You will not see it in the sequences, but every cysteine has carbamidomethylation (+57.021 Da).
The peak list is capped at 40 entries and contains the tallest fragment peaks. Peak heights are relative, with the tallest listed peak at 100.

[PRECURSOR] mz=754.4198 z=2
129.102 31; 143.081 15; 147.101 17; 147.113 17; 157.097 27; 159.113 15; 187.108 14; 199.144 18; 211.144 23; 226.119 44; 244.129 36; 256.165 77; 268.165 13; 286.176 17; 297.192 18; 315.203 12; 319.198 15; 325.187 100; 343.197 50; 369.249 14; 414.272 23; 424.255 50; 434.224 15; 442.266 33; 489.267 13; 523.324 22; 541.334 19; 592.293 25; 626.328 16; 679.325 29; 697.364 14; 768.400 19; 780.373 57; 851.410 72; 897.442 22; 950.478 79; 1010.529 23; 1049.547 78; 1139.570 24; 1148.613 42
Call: AALLELEAAHAAAEK
How sure: 0.90
Modifications: none | Molecular formula: C66H110N18O22 | Mass error: +13.8 ppm | Backbone bonds with an ion: 10 of 14 | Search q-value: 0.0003 | Observed mass: 1506.825 Da
Fragment annotation: 147.113 is y1, 489.267 is y5, 626.328 is y6, 697.364 is y7, 768.400 is y8, 897.442 is y9, 1010.529 is y10, 1139.570 is y11, 143.081 is b2, 256.165 is b3, 369.249 is b4, 129.102 is y1-H2O

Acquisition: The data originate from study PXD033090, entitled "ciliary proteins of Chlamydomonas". The sample was obtained from Chlamydomonas reinhardtii. Recorded for this sample: strain: 21gr (CC-1690, mt+); genotype: wild type; material: cilia. Enzymatic digestion was performed using trypsin. Setup: Q Exactive HF, HCD.